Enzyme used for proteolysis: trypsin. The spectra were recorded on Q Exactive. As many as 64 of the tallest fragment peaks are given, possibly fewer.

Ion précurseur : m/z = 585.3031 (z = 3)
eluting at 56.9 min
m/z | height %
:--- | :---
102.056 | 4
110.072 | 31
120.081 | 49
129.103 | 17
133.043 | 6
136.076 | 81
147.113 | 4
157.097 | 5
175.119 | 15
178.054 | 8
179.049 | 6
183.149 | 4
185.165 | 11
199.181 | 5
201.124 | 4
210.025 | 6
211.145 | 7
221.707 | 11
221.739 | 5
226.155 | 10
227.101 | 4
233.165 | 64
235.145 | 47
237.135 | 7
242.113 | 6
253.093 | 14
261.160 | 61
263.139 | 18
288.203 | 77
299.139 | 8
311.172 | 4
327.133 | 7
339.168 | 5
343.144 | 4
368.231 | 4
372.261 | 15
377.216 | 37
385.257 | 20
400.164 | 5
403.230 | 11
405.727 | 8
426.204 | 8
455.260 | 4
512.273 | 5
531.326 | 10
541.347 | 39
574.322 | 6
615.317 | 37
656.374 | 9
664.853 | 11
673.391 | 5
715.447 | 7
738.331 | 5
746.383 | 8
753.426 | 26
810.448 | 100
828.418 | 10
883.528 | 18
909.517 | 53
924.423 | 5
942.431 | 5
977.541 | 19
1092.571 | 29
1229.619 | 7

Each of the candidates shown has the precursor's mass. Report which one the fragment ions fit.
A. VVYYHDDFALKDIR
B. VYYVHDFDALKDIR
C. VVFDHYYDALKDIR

The peptide is VYYVHDFDALKDIR (B). Ion matches (b and y): 9 for A, 14 for B and 6 for C.

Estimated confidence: 99%
Peak labels:
110.072 → imm H
120.081 → imm F
136.076 → imm Y
175.119 → y1
235.145 → a2
237.135 → internal-VH
253.093 → internal-HD
263.139 → b2
288.203 → y2
299.139 → internal-YY-CO
327.133 → internal-YY
400.164 → internal-HDF
403.230 → y3
426.204 → b3
531.326 → y4
615.317 → y10++
664.853 → y11++
715.447 → y6
746.383 → y12++
924.423 → b7
977.541 → y8
1092.571 → y9
1229.619 → y10